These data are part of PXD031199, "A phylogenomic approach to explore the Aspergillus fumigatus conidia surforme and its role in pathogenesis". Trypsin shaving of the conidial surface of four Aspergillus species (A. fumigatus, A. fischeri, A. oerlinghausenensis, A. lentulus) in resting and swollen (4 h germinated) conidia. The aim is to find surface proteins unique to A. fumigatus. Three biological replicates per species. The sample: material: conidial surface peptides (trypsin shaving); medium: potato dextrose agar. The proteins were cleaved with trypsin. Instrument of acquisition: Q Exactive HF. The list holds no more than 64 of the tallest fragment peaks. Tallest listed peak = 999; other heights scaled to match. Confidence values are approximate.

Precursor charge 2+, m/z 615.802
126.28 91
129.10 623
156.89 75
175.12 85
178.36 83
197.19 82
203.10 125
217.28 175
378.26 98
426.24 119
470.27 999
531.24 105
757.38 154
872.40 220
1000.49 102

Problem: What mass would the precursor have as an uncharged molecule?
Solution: 1229.589 Da; that is (m/z − 1.00728) times 2.

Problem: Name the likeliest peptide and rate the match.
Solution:
1. TEKDATDPTPR	99%

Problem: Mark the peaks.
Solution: {"175.12": "y1", "470.27": "y4", "757.38": "y7", "872.40": "y8", "1000.49": "y9", "203.10": "a2"}

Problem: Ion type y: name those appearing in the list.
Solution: y1, y4, y7, y8 and y9.

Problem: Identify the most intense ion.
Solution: The peak at m/z 470.27 belongs to y4, i.e. the last 4 residues (PTPR), charge 1+.

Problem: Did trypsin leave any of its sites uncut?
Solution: Total missed: 1 (after K3).